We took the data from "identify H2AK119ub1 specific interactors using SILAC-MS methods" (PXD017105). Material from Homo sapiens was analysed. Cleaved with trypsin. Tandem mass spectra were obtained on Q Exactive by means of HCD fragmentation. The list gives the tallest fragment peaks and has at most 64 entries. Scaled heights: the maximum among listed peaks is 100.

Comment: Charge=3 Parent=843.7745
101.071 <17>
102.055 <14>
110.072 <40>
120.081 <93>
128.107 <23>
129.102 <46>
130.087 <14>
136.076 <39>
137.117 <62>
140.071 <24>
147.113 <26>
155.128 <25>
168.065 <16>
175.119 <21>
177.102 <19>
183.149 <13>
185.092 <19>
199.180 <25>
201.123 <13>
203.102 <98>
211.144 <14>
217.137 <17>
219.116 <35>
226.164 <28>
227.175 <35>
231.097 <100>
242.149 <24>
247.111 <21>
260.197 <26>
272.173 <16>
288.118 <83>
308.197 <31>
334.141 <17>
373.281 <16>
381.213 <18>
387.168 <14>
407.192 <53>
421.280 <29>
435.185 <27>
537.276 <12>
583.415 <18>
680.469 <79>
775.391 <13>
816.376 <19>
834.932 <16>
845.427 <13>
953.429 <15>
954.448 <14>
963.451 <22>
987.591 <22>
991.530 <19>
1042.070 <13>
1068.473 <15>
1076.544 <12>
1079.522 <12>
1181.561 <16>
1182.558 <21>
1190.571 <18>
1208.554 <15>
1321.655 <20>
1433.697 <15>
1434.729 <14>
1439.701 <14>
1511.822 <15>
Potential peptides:
#1 TEGFIGLNSVHC[Carbamidomethyl]VQGSYPPLLLK (99%)
Molecular formula: C115H181N29O33S | Calculated mass: 2528.3097 Da | Precursor error: -3.2 ppm | Explained intensity: 58% | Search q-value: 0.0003 | Source protein: Serine/threonine-protein kinase haspin (HASPIN, Q8TF76) | Species: Homo sapiens | Neutral mass: 2528.302 Da | Residues the ladder does not order: T1-E2, G6-Q14, G15-Y17, P19-L20
Annotated peaks: imm. Q at 101.071, imm. E at 102.055, imm. H at 110.072, imm. F at 120.081, y1-H2O at 129.102, y1-NH3 at 130.087, imm. Y at 136.076, y1 at 147.113, int(PL-CO) at 183.149, int(LL-CO) at 199.180, a2 at 203.102, int(PL) at 211.144, int(LL) at 227.175, b2 at 231.097, y2 at 260.197, b3 at 288.118, int(PPL) at 308.197, int(EGF) at 334.141, y3 at 373.281, a4 at 407.192, int(PPLL) at 421.280, b4 at 435.185, y5 at 583.415, y6 at 680.469, y9 at 987.591, y18²⁺ at 991.530